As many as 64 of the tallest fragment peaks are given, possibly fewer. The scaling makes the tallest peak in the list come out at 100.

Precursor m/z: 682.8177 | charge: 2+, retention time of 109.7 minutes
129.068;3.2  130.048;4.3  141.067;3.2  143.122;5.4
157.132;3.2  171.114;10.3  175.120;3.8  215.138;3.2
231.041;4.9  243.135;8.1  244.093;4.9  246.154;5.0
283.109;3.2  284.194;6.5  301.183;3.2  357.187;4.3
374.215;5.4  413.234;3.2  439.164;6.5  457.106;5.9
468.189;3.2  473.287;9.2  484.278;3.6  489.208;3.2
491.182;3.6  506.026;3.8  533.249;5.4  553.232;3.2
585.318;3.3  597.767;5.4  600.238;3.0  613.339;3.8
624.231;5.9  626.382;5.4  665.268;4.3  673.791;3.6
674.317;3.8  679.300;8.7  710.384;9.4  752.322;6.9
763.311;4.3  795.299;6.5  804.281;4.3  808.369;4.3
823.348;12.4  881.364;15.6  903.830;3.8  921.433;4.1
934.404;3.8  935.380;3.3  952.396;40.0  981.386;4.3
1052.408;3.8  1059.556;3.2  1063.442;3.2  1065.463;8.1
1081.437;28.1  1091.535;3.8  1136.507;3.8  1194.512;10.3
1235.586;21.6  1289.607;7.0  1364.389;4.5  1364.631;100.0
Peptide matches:
* VALEAC(+305.07)VQAR (90%)
Modifications: glutathionylation on C6 | Molecular formula: C54H93N17O20S2 | Calculated monoisotopic mass: 1363.6224 Da | Explained intensity: 53% | Cleavages seen: 8 of 9 | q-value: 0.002
Marked peaks: b2 at 171.114, y1 at 175.120, y2 at 246.154, b3 at 284.194, y3-NH3 at 357.187, y3 at 374.215, b4 at 413.234, y6-NH3²⁺ at 468.189, y4 at 473.287, b5 at 484.278, y8²⁺ at 597.767, prec-NH3²⁺ at 674.317, y5 at 881.364, y6-NH3 at 935.380, y6 at 952.396, y7-H2O at 1063.442, y7 at 1081.437, y8 at 1194.512, prec at 1364.631

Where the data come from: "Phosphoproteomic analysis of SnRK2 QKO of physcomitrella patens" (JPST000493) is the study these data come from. Sample details: organism: Physcomitrella patens. Peptides were generated by digestion with trypsin. Mass spectrometer: TripleTOF 5600.